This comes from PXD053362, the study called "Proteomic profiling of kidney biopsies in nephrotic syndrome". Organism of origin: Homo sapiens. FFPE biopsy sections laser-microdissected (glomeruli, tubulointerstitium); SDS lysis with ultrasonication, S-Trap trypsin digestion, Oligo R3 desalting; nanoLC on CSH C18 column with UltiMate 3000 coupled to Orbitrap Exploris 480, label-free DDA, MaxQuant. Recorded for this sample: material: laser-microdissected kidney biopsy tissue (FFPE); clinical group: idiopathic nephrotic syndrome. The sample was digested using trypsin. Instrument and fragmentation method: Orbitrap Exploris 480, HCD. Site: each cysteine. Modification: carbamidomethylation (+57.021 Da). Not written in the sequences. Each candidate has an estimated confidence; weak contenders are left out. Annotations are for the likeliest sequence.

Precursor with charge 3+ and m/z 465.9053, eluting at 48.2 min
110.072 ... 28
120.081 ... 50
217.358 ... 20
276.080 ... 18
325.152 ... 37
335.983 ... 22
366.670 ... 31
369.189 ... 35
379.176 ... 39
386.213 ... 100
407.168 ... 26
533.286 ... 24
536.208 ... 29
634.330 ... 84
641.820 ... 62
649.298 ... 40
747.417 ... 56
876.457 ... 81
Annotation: 386.213 (y3 +PNR); 533.286 (y4 +F); 634.330 (y5 +T); 747.417 (y6 +L); 876.457 (y7 +E); 641.820 (y11^2); 649.298 (b6); 325.152 (b6^2); 369.189 (y3-17); 407.168 (internal PDGH); 536.208 (internal PDGHE); 110.072 (immonium H); 120.081 (immonium F)
Candidates:
- LPDGHELTFPNR - high
Modifications: none
Monoisotopic mass: 1394.6943 Da
Share of listed intensity explained: 83%
Backbone bonds with an ion: 6 of 11
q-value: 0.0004
Species: Homo sapiens
Order not shown by the fragments: P2-H5, P10-R12